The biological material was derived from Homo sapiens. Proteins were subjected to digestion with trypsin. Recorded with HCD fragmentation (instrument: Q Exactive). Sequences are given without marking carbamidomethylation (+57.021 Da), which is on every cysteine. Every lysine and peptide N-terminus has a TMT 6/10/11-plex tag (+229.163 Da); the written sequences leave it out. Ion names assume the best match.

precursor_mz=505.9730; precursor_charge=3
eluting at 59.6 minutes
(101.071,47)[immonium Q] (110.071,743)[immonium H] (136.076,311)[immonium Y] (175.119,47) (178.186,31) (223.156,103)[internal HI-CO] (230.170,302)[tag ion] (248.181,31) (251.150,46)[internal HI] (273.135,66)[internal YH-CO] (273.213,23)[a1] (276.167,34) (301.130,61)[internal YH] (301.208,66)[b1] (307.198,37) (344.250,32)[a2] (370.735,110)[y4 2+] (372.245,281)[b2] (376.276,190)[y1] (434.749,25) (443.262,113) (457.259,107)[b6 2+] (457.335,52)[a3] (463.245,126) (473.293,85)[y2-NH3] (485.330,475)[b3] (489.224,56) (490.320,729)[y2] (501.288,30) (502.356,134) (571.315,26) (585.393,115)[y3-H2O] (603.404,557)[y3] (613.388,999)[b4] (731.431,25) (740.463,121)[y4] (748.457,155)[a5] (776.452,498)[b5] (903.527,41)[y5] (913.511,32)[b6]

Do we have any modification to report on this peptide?
No, there is none to report.

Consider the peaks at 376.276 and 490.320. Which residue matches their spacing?
A difference of 114.044 is observed; it matches asparagine (N), residue mass 114.043.

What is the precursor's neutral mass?
1514.897 Da, i.e. (m/z − 1.00728) × 3.

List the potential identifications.
AALQYHINK
Estimated confidence: confident, 99%

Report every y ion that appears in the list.
y1, y2, y3, y4 and y5.

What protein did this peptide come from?
Fermitin family homolog 2 (FERMT2, Q96AC1), residues 318 to 326 (not unique: other genes encoding it, 1).

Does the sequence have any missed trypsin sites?
There are none.